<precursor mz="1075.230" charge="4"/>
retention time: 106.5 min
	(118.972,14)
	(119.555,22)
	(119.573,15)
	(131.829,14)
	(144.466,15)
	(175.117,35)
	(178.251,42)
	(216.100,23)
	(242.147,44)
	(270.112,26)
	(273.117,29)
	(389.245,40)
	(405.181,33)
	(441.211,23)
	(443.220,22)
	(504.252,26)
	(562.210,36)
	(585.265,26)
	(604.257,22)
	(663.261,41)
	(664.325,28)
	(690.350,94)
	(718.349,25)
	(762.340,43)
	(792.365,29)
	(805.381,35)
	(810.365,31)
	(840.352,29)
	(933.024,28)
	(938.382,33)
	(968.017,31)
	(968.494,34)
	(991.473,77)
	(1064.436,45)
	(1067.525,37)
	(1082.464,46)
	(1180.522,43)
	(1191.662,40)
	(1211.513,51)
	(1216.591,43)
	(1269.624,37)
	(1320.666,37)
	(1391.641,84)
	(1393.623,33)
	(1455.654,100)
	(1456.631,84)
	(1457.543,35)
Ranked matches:
1. DGPYETFQGSPASQGILQFDM[+15.9949]WDQKPYGM[+15.9949]WDWDTLR (0.90)
Modified residues: oxidation on M21 and oxidation on M29; Calculated monoisotopic mass: 4296.8833 Da; Explained intensity: 45%; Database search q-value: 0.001; Measured neutral mass: 4296.891 Da
Fragment matches:
	(118.972,14) = unassigned
	(119.555,22) = unassigned
	(119.573,15) = unassigned
	(131.829,14) = unassigned
	(144.466,15) = unassigned
	(175.117,35) = y1
	(178.251,42) = unassigned
	(216.100,23) = unassigned
	(242.147,44) = unassigned
	(270.112,26) = b3
	(273.117,29) = internal QGS
	(389.245,40) = y3
	(405.181,33) = unassigned
	(441.211,23) = unassigned
	(443.220,22) = unassigned
	(504.252,26) = unassigned
	(562.210,36) = b5
	(585.265,26) = unassigned
	(604.257,22) = unassigned
	(663.261,41) = b6
	(664.325,28) = unassigned
	(690.350,94) = y5
	(718.349,25) = unassigned
	(762.340,43) = unassigned
	(792.365,29) = y12(2+)
	(805.381,35) = y6
	(810.365,31) = unassigned
	(840.352,29) = unassigned
	(933.024,28) = unassigned
	(938.382,33) = b8
	(968.017,31) = unassigned
	(968.494,34) = unassigned
	(991.473,77) = y7
	(1064.436,45) = b10-H2O
	(1067.525,37) = unassigned
	(1082.464,46) = b10
	(1180.522,43) = unassigned
	(1191.662,40) = unassigned
	(1211.513,51) = y18(2+)
	(1216.591,43) = unassigned
	(1269.624,37) = unassigned
	(1320.666,37) = unassigned
	(1391.641,84) = y11-CH4SO
	(1393.623,33) = unassigned
	(1455.654,100) = y11
	(1456.631,84) = unassigned
	(1457.543,35) = unassigned

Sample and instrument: Recorded for this sample: organism: Saccharomyces cerevisiae. Proteins were digested with trypsin. Fragmentation = HCD.